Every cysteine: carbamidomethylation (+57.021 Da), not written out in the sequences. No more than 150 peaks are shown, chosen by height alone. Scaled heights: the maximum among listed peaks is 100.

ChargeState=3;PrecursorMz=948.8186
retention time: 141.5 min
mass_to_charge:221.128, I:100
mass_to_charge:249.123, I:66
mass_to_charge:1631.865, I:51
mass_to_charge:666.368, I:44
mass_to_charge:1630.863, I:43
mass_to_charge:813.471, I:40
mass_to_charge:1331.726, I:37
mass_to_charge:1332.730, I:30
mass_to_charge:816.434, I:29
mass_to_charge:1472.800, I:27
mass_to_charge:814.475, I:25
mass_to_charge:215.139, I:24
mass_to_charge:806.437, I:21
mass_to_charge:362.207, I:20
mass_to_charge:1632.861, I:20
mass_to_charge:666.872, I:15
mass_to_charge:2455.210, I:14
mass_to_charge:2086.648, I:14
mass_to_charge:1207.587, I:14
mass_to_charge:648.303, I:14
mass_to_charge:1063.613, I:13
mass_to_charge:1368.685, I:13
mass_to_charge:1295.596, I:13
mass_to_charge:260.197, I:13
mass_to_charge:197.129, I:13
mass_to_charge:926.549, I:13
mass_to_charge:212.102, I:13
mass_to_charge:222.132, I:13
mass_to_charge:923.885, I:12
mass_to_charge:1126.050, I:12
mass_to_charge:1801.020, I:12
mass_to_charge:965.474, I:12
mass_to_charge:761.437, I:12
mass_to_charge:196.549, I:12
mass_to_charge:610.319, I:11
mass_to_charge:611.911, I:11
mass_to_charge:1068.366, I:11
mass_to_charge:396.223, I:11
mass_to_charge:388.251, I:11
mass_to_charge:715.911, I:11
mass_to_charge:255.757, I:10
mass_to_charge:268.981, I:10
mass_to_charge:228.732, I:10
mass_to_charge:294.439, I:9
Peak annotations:
* 197.129 = int(IT-18)
* 215.139 = int(IT)
* 221.128 = a2
* 222.132 = a2 iso1
* 249.123 = b2
* 260.197 = y2
* 362.207 = b3
* 666.368 = y12^2
* 666.872 = y12^2 iso1
* 813.471 = y7
* 814.475 = y7 iso1
* 926.549 = y8
* 1063.613 = y9
* 1331.726 = y12
* 1332.730 = y12 iso1
* 1630.863 = y15
* 1631.865 = y15 iso1
* 1632.861 = y15 iso2
Proposed peptide: TFITSDFMTGIPAMPGNHIPEEVVLK
Est. probability: 0.90
Alternatives: none close
Modified residues: none | Explained intensity: 62% | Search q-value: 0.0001 | Protein: GMP synthase [glutamine-hydrolyzing] (GMPS, A0A671YCN0) | Position in protein: 640-665 | Protein's organism: Sparus aurata | Precursor neutral mass: 2843.434 Da | Stretches of unproven order: T1-F2, T4-I11, P12-M14, P15-N17, P20-V24, L25-K26

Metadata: Source species: Sparus aurata. Experimental condition: material: liver; trial: overcrowding; time: 54 days. Digestion of the proteins employed trypsin. MS instrument: Q Exactive.